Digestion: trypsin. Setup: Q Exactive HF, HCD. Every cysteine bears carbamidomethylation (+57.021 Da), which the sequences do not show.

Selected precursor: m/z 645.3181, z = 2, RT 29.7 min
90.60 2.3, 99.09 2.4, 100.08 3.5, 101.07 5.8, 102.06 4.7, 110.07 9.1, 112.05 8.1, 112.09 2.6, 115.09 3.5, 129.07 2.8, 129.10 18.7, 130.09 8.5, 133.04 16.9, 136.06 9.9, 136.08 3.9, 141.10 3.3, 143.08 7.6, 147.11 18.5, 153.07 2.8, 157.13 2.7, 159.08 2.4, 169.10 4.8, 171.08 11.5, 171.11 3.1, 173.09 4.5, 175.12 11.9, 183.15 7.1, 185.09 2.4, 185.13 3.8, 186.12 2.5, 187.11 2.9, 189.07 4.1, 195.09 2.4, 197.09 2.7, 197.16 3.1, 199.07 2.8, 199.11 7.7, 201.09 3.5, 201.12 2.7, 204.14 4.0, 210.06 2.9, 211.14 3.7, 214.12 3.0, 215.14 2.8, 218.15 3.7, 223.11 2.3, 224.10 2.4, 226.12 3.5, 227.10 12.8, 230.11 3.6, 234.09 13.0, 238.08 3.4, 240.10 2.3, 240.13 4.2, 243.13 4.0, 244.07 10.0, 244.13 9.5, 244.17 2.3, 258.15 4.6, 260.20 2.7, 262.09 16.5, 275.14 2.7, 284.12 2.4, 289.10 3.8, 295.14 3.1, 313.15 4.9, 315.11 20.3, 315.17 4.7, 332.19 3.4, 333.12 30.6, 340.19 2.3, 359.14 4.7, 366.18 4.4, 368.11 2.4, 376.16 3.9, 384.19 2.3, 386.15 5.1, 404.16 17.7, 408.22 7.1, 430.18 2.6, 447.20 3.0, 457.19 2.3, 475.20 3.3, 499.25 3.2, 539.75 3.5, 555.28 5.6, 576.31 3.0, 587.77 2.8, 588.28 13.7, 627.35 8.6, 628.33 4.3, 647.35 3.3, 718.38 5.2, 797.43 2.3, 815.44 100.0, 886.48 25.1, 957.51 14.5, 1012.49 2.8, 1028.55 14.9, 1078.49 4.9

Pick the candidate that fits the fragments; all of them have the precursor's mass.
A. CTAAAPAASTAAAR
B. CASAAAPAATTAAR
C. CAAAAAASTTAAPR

Which one? A, CTAAAPAASTAAAR. Series b and y, matched ions: 13 for A, 1 for B and 1 for C.

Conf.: confident, 99%
Peak annotations: imm R-NH3 112.09, internal AA-CO 115.09, a1 133.04, internal AP-CO 141.10, internal AA 143.08, internal AS 159.08, internal AP 169.10, internal TA 173.09, y1 175.12, internal AAA 214.12, internal TAA-H2O 226.12, internal AAS 230.11, a2 234.09, internal AAP 240.13, b2-H2O 244.07, internal TAA 244.13, b2 262.09, b3-H2O 315.11, internal TAAA 315.17, b3 333.12, a4 376.16, b4-H2O 386.15, b4 404.16, y9 2+ 408.22, a5 447.20, b5-H2O 457.19, b5 475.20, internal PAASTA 499.25, y6 576.31, y7 647.35, y8 718.38, y9-H2O 797.43, y9 815.44, y10 886.48, y11 957.51, y12 1028.55